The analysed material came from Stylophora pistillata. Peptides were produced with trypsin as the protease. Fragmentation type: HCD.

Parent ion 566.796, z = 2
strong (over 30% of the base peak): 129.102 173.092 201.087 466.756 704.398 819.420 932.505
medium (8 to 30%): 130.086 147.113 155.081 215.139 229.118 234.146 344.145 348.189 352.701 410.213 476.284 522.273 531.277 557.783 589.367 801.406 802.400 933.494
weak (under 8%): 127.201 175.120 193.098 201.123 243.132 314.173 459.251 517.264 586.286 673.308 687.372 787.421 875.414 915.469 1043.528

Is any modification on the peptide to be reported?
No, none to report.

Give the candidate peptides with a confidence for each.
AEIDDLKNSK (secure)

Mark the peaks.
{"129.102": "y1-H2O", "130.086": "y1-NH3", "147.113": "y1", "173.092": "a2", "201.087": "b2", "201.123": "internal-ID-CO", "215.139": "internal-EI-CO", "229.118": "internal-ID", "234.146": "y2", "243.132": "internal-EI", "314.173": "b3", "344.145": "internal-IDD", "348.189": "y3", "352.701": "y6++", "410.213": "y7++", "466.756": "y8++", "476.284": "y4", "522.273": "y9-H2O++", "531.277": "y9++", "589.367": "y5", "687.372": "y6-NH3", "704.398": "y6", "801.406": "y7-H2O", "802.400": "y7-NH3", "819.420": "y7", "932.505": "y8", "1043.528": "y9-H2O"}

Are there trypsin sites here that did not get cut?
Missed cleavages: 1; C-terminal to K7.

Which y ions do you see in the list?
y1, y2, y3, y4, y5, y6, y7, y8 and y9.

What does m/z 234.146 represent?
m/z 234.146 corresponds to y2, i.e. the last 2 residues (SK), charge 1+.

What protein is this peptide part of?
Kelch-like protein 12 (klhl12, A0A2B4SW58), residues 1808 to 1817.